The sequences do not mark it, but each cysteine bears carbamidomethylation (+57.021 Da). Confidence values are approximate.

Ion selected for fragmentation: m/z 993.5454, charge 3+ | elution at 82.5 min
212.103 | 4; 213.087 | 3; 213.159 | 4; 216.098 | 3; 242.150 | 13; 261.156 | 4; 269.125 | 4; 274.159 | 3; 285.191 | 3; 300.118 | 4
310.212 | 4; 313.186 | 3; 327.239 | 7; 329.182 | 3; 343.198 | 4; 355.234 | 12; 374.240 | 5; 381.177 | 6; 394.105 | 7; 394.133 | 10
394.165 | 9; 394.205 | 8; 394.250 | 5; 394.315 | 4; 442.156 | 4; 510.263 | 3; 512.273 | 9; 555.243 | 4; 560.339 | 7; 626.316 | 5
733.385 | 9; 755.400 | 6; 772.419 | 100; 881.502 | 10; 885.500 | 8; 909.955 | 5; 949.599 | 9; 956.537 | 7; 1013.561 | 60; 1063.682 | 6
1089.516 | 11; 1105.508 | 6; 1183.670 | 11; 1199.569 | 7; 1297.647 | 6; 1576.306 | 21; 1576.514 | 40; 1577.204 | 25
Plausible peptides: {"IGALIADNLIDDGATLQTGIGAIPDSVLNK": 0.90}
Mods: none | Chemical formula: C130H220N34O45 | Mass error: +5.8 ppm | Share of listed intensity explained: 54% | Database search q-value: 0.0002 | Measured neutral mass: 2977.614 Da
Ions assigned: internal-PD (213.087), internal-VL (213.159), b(3) (242.150), y(2) (261.156), internal-PDS (300.118), a(4) (327.239), y(6)-H2O^2 (329.182), internal-TLQ (343.198), b(4) (355.234), y(3) (374.240), internal-PDSVL (512.273), y(5) (560.339), internal-PDSVLN (626.316), y(7) (772.419), b(9) (881.502), y(8) (885.500), y(9) (956.537), y(10) (1013.561), y(12) (1183.670)

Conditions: In terms of species, the sample is from Schistosoma mansoni. Sample conditions: material: esophageal fragment; time: adult, 45 days after mouse infection. The peptides result from digestion with trypsin.